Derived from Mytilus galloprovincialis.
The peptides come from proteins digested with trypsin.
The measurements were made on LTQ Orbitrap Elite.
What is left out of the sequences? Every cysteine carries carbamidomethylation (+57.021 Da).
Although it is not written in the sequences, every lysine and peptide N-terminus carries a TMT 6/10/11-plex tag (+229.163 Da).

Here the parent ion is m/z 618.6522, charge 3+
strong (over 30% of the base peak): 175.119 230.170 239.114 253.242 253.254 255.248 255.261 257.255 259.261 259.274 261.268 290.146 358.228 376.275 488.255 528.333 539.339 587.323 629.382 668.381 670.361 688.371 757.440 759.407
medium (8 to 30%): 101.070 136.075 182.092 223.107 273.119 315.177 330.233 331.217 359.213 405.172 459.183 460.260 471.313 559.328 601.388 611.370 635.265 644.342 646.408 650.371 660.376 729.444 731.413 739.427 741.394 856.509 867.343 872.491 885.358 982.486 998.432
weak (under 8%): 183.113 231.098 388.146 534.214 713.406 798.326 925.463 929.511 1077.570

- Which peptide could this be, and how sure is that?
  1) QLGTQVLSYTEN[+0.9840]DR [0.99]

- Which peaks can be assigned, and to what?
  175.119: y1 | 290.146: y2 | 405.172: y3 | 534.214: y4 | 635.265: y5 | 798.326: y6 | 885.358: y7 | 998.432: y8 | 358.228: b1 | 471.313: b2 | 528.333: b3 | 629.382: b4 | 757.440: b5 | 856.509: b6 | 273.119: y2-NH3 | 388.146: y3-NH3 | 867.343: y7-H2O | 611.370: b4-H2O | 739.427: b5-H2O | 330.233: a1 | 601.388: a4 | 729.444: a5 | 101.070: immonium Q | 136.075: immonium Y | 230.170: intact tag

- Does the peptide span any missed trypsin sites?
  None were missed.

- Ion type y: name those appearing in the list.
  y1, y2, y3, y4, y5, y6, y7 and y8.

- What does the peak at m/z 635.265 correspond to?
  Ion y5 is the peak at m/z 635.265: the last 5 residues (TENDR), charge 1+.

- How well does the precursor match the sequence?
  Calculated m/z 618.6529 implies an error of -1.2 ppm.